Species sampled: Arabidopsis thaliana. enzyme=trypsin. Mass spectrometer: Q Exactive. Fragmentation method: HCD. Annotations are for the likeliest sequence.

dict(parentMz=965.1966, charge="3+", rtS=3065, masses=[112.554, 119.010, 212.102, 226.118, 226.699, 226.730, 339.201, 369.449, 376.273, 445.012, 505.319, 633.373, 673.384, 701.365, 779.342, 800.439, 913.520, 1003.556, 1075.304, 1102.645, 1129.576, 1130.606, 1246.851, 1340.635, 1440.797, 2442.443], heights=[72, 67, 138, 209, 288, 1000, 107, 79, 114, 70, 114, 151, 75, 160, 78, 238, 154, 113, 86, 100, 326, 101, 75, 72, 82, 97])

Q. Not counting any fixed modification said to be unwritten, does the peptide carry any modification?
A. Yes, the peptide bears a TMT 6/10/11-plex tag on the N-terminus and a TMT 6/10/11-plex tag on K21.

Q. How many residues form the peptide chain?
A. The peptide is 21 residues long.

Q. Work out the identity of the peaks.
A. 376.273 [y1] | 505.319 [y2] | 633.373 [y3] | 1003.556 [y6] | 1102.645 [y7] | 1440.797 [y10] | 701.365 [b4] | 800.439 [b5] | 913.520 [b6] | 1129.576 [b8] | 339.201 [int(LPQ)]

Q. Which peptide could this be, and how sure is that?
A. [TMT6plex]-EENVVLTDPNLPQLVQELQEK[TMT6plex], probability 99%